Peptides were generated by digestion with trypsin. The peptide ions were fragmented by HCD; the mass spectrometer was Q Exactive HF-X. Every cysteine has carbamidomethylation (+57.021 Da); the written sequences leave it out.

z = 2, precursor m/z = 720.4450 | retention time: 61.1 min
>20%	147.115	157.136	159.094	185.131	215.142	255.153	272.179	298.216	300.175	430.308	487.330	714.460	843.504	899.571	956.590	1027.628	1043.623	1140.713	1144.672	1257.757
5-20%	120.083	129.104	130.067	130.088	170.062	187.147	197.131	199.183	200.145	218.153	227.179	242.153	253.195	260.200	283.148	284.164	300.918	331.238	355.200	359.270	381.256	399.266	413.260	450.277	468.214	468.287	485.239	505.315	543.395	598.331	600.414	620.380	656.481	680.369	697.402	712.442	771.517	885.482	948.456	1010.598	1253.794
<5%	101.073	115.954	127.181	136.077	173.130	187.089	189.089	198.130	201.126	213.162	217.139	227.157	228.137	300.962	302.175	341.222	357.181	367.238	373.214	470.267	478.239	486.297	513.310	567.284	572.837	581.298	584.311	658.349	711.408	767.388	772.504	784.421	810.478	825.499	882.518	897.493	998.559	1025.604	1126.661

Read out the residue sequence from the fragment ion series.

Precursor record: m/z 720.4450 | charge 2+ | neutral mass 1438.875 Da.

Beginning at water plus a proton (19.018), read the y ions from the C-terminus:
y1 147.115: +128.097 = K
y2 218.153: +71.038 = A
y3 331.238: +113.085 = L/I
y4 430.308: +99.070 = V
y5 543.395: +113.087 = L/I
y6 656.481: +113.086 = L/I
y8 899.571: +243.090 = a gap consistent with D + Q, or E + N, or G + W
y9 1027.628: +128.057 = Q
y10 1140.713: +113.085 = L/I
y11 1253.794: +113.081 = L/I
Step from the final y ion to the whole peptide (MH+): 186.09 = W

b ladder as read from the N-terminus, with a proton (1.007) as the base:
b2 300.175: +299.168 = a gap consistent with L/I + W
b3 413.260: +113.085 = L/I
b? 897.493: +484.233 = residues left unassigned

From these steps alone: WLLQ<gap 243.090>LLVLAK. L = Leu or Ile.

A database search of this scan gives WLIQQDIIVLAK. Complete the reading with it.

243.090: QD, 243.086 by calculation
The peptide's calculated mass is 1438.855 Da.

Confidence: very high
Explained peaks: immonium Q = 101.073 | y1-H2O = 129.104 | y1-NH3 = 130.088 | y1 = 147.115 | immonium W = 159.094 | y2-NH3 = 201.126 | y2 = 218.153 | a2 = 272.179 | b2 = 300.175 | y3 = 331.238 | int QDI = 357.181 | b3 = 413.260 | y4 = 430.308 | int QDII = 470.267 | int IQQD = 485.239 | y9-H2O^2+ = 505.315 | y5 = 543.395 | y6 = 656.481 | b6-NH3 = 767.388 | b7 = 897.493 | y8 = 899.571 | y9-NH3 = 1010.598 | y9 = 1027.628 | y10 = 1140.713 | y11 = 1253.794